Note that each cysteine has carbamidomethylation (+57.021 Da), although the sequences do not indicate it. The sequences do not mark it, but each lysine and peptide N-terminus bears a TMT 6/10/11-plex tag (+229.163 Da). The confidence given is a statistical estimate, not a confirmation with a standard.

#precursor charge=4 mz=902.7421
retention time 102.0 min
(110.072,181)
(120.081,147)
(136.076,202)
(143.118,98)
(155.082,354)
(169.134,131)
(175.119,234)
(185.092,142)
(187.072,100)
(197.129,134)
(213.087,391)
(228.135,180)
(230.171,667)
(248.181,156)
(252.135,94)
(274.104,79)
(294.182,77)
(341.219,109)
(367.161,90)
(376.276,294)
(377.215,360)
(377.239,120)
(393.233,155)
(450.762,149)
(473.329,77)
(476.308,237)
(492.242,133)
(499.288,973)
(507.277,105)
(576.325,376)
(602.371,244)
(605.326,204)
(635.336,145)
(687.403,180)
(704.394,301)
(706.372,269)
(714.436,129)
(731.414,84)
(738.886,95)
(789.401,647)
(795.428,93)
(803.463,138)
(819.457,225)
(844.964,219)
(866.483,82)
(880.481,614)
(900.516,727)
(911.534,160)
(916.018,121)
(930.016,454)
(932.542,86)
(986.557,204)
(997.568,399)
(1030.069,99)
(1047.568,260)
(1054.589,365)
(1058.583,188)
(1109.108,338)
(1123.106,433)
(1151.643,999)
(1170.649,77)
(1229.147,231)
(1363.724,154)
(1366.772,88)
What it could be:
1. YNQAILDASDRLVAVLSGEPDPGPPVVIDTTR - very strong
Elemental formula: C156[13C]4H260N41[15N]O52; Precursor error: +8.2 ppm; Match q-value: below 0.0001; Precursor neutral mass: 3606.939 Da; Order taken from the database: A8-R11, P20-D21
Assigned peaks: 136.076 is immonium Y; 155.082 is PG internal; 169.134 is PV-CO internal; 175.119 is y1; 185.092 is PD-CO internal; 187.072 is DA internal; 197.129 is PV internal; 213.087 is PD internal; 230.171 is intact tag; 252.135 is PGP internal; 274.104 is DAS internal; 294.182 is PPV internal; 367.161 is PDPG internal; 377.215 is y3; 393.233 is b1; 450.762 is y8++; 492.242 is y4; 499.288 is y9++; 507.277 is b2; 576.325 is y11++; 605.326 is y5; 635.336 is b3; 704.394 is y6; 706.372 is b4; 738.886 is b11++; 795.428 is b12++; 803.463 is y7; 819.457 is b5; 844.964 is b13++; 880.481 is b14++; 900.516 is y8; 930.016 is b15++; 932.542 is b6; 986.557 is b16++; 997.568 is y9; 1030.069 is b17++; 1047.568 is b7; 1054.589 is y10; 1058.583 is b18++; 1123.106 is b19++; 1151.643 is y11; 1229.147 is b21++; 1363.724 is y13

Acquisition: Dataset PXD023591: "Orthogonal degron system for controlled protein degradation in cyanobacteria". The sample derives from Synechococcus elongatus PCC 7942 = FACHB-805. Experimental condition: strain: PCC 7942; method: TMT labelling, nanoLC-MS/MS Q Exactive HF-X, HCD DDA; mixed conditions: uninduced, 2 h induced, 4 h induced degron system (3 replicates each). Enzyme: trypsin.